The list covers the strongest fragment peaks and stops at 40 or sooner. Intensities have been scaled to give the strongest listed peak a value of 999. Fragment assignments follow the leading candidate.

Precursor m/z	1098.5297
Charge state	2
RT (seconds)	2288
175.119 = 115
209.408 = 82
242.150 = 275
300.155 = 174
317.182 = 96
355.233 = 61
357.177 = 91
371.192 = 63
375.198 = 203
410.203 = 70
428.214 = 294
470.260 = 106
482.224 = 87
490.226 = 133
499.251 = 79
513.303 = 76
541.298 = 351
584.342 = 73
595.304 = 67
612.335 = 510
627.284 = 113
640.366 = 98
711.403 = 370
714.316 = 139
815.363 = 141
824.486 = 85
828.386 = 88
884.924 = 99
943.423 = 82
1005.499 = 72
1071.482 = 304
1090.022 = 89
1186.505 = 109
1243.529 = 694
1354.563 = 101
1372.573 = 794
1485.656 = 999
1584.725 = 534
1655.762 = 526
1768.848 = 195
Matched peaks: 175.119: y1 | 375.198: y3 | 490.226: y4 | 627.284: y5 | 714.316: y6 | 815.363: y7 | 943.423: y8 | 1071.482: y9 | 1186.505: y10 | 1243.529: y11 | 1372.573: y12 | 1485.656: y13 | 1584.725: y14 | 1655.762: y15 | 828.386: y15++ | 1768.848: y16 | 884.924: y16++ | 1005.499: y18++ | 300.155: b3 | 428.214: b4 | 541.298: b5 | 612.335: b6 | 711.403: b7 | 824.486: b8 | 1354.563: y12-H2O | 410.203: b4-H2O | 595.304: b6-NH3 | 513.303: a5 | 584.342: a6 | 1090.022: precursor-NH3++ | 242.150: internal-LQ | 355.233: internal-LQL | 357.177: internal-DLQ | 470.260: internal-DLQL
What it could be:
1. ADLQLAVIEGDQQTSHDAER: very strong, 99%
Modifications: none
Elemental formula: C90H146N28O36
Mass error: -0.3 ppm
Share of listed intensity explained: 94%
Organism: Cupriavidus necator
Measured neutral mass: 2195.045 Da

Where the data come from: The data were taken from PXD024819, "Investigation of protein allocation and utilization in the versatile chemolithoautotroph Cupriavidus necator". Sample: Cupriavidus necator H16. Cleavage enzyme: trypsin. MS2 spectra: HCD, acquired on Q Exactive HF.